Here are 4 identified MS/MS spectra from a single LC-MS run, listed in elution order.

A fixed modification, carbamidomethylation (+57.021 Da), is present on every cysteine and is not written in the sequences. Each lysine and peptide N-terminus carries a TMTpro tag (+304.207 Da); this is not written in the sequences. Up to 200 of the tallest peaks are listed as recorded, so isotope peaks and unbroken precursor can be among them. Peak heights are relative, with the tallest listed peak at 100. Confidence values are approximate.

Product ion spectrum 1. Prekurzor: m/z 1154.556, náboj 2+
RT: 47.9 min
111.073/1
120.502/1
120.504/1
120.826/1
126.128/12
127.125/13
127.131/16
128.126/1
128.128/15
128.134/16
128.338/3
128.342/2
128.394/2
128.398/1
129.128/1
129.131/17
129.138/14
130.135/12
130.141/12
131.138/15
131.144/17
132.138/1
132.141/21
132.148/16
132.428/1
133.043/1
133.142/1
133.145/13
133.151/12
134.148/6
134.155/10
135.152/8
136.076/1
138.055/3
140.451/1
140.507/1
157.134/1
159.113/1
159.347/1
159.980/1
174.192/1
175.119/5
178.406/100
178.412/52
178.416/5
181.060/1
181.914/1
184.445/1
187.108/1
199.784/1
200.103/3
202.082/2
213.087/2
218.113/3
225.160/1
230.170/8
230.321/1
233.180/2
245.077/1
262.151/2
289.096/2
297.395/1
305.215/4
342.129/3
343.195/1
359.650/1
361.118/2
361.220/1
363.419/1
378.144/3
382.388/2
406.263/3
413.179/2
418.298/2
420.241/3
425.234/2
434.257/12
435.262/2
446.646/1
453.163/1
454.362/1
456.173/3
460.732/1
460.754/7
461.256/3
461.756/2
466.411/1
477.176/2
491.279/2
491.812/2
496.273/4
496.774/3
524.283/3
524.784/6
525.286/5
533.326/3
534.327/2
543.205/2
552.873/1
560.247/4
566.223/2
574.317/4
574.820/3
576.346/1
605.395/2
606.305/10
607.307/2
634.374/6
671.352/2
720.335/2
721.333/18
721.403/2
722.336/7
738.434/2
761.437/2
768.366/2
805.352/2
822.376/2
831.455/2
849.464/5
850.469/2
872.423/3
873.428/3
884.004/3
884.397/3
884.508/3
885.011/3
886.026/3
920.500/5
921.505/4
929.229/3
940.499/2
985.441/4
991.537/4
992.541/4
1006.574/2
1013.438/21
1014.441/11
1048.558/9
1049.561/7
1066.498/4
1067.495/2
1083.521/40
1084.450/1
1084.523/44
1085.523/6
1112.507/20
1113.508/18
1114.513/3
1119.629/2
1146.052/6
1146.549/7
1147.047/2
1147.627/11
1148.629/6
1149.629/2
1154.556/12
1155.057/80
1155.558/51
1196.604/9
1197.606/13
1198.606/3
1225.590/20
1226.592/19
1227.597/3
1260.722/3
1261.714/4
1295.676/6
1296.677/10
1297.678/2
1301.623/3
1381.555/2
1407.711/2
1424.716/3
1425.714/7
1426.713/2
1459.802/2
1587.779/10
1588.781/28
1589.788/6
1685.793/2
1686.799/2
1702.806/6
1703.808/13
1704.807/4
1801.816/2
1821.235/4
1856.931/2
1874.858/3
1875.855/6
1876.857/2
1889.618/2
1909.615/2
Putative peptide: EGDDYEVIPNSNFYVSR
Match confidence: high
Theoretical neutral mass: 2307.0980 Da
Protein: Structural maintenance of chromosomes protein 4 (SMC4, Q9NTJ3)
Fragment ions: reporter ion (126.13); reporter ion (127.13); reporter ion (127.13); reporter ion (128.13); reporter ion (128.13); reporter ion (128.13); reporter ion (129.13); reporter ion (129.13); reporter ion (129.14); reporter ion (130.14); reporter ion (130.14); reporter ion (131.14); reporter ion (131.14); reporter ion (132.14); reporter ion (132.14); reporter ion (132.15); reporter ion (133.14); reporter ion (133.15); reporter ion (133.15); reporter ion (134.15); reporter ion (134.16); reporter ion (135.15); imm Y (136.08); y1 (175.12); y2 (262.15); cleaved tag (305.22); y3 (361.22); a1 (406.26); int PNSN (413.18); b1 (434.26); b1 iso1 (435.26); b2 (491.28); y4 (524.28); int PNSNF (560.25); b3 (606.31); b3 iso1 (607.31); y5 (671.35); b4 (721.33); b4 iso1 (722.34); y6-NH3 (768.37); y7 (872.42); y7 iso1 (873.43); b5 (884.40); a6 (985.44); b6 (1013.44); b6 iso1 (1014.44); y9-NH3 (1066.50); y9-NH3 iso1 (1067.50); y9 (1083.52); y9 iso1 (1084.52); y9 iso2 (1085.52); b7 (1112.51); b7 iso1 (1113.51); b7 iso2 (1114.51); parent-NH3++ (1146.05); parent-NH3++ iso1 (1146.55); parent-NH3++ iso2 (1147.05); parent++ (1154.56); y10 (1196.60); b8 (1225.59); b8 iso1 (1226.59); b8 iso2 (1227.60); y11 (1295.68); y12 (1424.72); y13 (1587.78); y14-NH3 (1685.79); y14-NH3 iso1 (1686.80); y14 (1702.81); y16 (1874.86); y16 iso1 (1875.86); y16 iso2 (1876.86)

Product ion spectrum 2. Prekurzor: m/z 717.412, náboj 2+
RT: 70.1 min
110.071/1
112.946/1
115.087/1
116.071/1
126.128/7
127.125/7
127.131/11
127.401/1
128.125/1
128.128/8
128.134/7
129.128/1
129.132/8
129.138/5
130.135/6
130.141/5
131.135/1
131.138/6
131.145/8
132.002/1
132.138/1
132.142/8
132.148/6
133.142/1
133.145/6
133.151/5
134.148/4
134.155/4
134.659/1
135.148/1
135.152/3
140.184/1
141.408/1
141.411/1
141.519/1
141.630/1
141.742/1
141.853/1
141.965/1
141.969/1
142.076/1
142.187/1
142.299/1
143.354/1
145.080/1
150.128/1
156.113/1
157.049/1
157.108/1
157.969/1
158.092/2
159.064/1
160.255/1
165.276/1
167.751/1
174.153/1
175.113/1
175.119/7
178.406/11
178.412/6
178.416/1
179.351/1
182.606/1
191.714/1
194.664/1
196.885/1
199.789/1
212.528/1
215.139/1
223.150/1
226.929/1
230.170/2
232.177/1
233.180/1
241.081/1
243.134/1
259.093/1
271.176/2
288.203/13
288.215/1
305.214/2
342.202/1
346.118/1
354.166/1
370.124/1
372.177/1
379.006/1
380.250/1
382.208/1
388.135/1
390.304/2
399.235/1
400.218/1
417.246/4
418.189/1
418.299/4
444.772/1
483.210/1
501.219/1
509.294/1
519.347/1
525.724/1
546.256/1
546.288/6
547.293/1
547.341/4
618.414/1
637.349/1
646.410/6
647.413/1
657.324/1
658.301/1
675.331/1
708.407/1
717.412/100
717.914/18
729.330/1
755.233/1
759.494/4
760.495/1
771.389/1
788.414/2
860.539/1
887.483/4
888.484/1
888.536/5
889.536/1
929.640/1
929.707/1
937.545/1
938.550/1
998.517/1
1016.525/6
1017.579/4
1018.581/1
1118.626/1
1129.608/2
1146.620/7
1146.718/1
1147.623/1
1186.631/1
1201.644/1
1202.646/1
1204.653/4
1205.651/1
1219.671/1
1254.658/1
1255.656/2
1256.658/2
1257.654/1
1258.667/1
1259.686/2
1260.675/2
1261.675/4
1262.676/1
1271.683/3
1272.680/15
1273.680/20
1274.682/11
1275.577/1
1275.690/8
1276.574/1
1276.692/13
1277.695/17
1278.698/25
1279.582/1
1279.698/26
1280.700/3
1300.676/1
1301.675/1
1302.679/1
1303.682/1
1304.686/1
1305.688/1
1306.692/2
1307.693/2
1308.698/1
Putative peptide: IEVLEEELR
Match confidence: high
Theoretical neutral mass: 1432.8098 Da
Protein: Desmoplakin (DSP, P15924)
Fragment ions: reporter ion (126.13); reporter ion (127.13); reporter ion (127.13); reporter ion (128.13); reporter ion (128.13); reporter ion (128.13); reporter ion (129.13); reporter ion (129.13); reporter ion (129.14); reporter ion (130.14); reporter ion (130.14); reporter ion (131.14); reporter ion (131.14); reporter ion (131.15); reporter ion (132.14); reporter ion (132.14); reporter ion (132.15); reporter ion (133.14); reporter ion (133.15); reporter ion (133.15); reporter ion (134.15); reporter ion (134.16); reporter ion (135.15); reporter ion (135.15); y1-H2O (157.11); y1-NH3 (158.09); y1 (175.12); y2-NH3 (271.18); y2 (288.20); cleaved tag (305.21); int EVL (342.20); int LEE-H2O (354.17); int EEE-H2O (370.12); int LEE (372.18); int EEE (388.14); a1 (390.30); y3-H2O (399.24); y3-NH3 (400.22); y3 (417.25); b1 (418.30); int LEEE (501.22); a2 (519.35); y4 (546.29); y4 iso1 (547.29); b2 (547.34); a3 (618.41); b3 (646.41); b3 iso1 (647.41); y5-H2O (657.32); y5-NH3 (658.30); y5 (675.33); parent-H2O++ (708.41); parent++ (717.41); parent++ iso1 (717.91); b4 (759.49); b4 iso1 (760.50); y6-NH3 (771.39); y6 (788.41); a5 (860.54); y7 (887.48); y7 iso1 (888.48); b5 (888.54); b5 iso1 (889.54); y8-H2O (998.52); y8 (1016.53); b6 (1017.58); b6 iso1 (1018.58); a7 (1118.63); b7 (1146.62); b7 iso1 (1147.62)

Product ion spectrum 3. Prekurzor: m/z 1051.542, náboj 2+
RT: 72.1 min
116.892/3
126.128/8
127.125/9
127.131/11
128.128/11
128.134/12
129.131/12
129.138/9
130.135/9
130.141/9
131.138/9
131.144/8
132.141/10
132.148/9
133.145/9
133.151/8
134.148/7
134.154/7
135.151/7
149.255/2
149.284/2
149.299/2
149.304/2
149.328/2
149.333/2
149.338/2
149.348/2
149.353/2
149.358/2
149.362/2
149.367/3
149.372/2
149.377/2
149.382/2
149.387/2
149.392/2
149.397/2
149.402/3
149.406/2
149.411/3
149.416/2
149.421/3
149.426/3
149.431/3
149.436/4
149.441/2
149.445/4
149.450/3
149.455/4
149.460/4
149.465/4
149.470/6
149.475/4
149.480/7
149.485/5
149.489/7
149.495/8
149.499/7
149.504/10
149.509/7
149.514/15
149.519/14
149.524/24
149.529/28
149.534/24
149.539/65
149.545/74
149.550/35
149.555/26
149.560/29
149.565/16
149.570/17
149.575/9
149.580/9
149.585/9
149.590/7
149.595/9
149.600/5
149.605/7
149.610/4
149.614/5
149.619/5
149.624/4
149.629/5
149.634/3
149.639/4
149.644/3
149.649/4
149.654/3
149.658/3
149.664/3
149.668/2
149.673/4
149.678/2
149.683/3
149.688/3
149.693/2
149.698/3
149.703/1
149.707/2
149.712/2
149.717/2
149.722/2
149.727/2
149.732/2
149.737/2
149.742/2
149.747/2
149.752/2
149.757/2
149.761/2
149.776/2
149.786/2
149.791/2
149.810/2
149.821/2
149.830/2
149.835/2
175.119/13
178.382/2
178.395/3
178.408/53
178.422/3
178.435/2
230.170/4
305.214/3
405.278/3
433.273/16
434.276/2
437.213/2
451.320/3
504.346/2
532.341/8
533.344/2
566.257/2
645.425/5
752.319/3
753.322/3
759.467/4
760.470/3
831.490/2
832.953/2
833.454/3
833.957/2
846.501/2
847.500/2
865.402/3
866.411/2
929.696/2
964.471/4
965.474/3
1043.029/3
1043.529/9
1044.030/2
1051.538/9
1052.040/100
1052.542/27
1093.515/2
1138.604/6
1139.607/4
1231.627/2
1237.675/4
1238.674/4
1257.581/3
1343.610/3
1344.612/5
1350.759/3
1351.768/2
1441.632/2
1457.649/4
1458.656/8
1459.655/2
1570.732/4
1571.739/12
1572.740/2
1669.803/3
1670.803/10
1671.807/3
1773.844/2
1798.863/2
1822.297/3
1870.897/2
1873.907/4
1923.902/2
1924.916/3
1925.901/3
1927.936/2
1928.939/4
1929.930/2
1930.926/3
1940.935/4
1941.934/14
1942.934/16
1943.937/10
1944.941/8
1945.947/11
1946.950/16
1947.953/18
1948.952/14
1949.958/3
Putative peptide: QVLNSYEVLGEEFDR
Match confidence: fairly high
Theoretical neutral mass: 2101.0652 Da
Protein: HAUS augmin-like complex subunit 4 (HAUS4, Q9H6D7)
Fragment ions: reporter ion (126.13); reporter ion (127.13); reporter ion (127.13); reporter ion (128.13); reporter ion (128.13); reporter ion (129.13); reporter ion (129.14); reporter ion (130.14); reporter ion (130.14); reporter ion (131.14); reporter ion (131.14); reporter ion (132.14); reporter ion (132.15); reporter ion (133.15); reporter ion (133.15); reporter ion (134.15); reporter ion (134.15); reporter ion (135.15); y1 (175.12); cleaved tag (305.21); a1 (405.28); b1 (433.27); b1 iso1 (434.28); y3 (437.21); a2 (504.35); b2 (532.34); b2 iso1 (533.34); y4 (566.26); b3 (645.43); y6 (752.32); y6 iso1 (753.32); b4 (759.47); b4 iso1 (760.47); b5 (846.50); b5 iso1 (847.50); y7 (865.40); y7 iso1 (866.41); y8 (964.47); y8 iso1 (965.47); parent-NH3++ (1043.03); parent++ (1051.54); y9 (1093.52); b7 (1138.60); b7 iso1 (1139.61); b8 (1237.68); b8 iso1 (1238.67); y11 (1343.61); b9 (1350.76); b9 iso1 (1351.77); y12 (1457.65); y13 (1570.73); y14 (1669.80)

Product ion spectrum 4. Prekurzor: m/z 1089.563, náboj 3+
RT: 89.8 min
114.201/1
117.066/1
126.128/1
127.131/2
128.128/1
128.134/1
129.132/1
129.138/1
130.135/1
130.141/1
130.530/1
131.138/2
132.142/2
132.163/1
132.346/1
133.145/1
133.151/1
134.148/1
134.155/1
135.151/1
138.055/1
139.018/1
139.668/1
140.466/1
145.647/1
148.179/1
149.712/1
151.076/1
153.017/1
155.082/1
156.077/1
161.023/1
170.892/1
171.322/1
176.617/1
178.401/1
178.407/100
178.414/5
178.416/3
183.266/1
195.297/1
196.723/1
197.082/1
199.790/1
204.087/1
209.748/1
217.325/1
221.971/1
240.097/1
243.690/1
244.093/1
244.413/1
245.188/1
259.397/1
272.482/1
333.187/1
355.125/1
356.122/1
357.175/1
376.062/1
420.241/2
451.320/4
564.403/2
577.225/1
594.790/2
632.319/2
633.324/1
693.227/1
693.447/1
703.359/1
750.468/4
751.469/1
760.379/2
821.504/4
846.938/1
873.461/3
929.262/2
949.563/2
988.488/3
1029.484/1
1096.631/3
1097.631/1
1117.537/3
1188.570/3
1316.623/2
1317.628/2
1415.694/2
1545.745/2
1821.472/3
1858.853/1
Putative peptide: DPDAGIDEAQVEQDAQALFQAGELK
Match confidence: high
Theoretical neutral mass: 3265.6600 Da
Protein: Annexin A5 (ANXA5, P08758)
Fragment ions: reporter ion (126.13); reporter ion (127.13); reporter ion (128.13); reporter ion (128.13); reporter ion (129.13); reporter ion (129.14); reporter ion (130.14); reporter ion (130.14); reporter ion (131.14); reporter ion (132.14); reporter ion (133.15); reporter ion (133.15); reporter ion (134.15); reporter ion (134.16); reporter ion (135.15); int DAG (244.09); int QVE (357.18); b1 (420.24); y1 (451.32); y2 (564.40); b3 (632.32); b3 iso1 (633.32); y3 (693.45); b4 (703.36); y4 (750.47); y4 iso1 (751.47); b5 (760.38); y5 (821.50); b6 (873.46); y6 (949.56); b7 (988.49); y7 (1096.63); y7 iso1 (1097.63); b8 (1117.54); b9 (1188.57); b10 (1316.62); b10 iso1 (1317.63); b11 (1415.69); b15 (1858.85)

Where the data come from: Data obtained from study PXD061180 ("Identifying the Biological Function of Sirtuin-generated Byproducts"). Sample origin: Homo sapiens. Conditions of this sample: strain: HCT116; material: cell lysate; extract: soluble fraction after 48-58 °C heat gradient; multiplexed treatments: water control, O-acetyl-ADP-ribose, ADP-ribose, nicotinamide, NAD, AMP (1 mM each). Proteolytic enzyme: trypsin. Tandem mass spectra were obtained on Orbitrap Fusion Lumos by means of HCD fragmentation.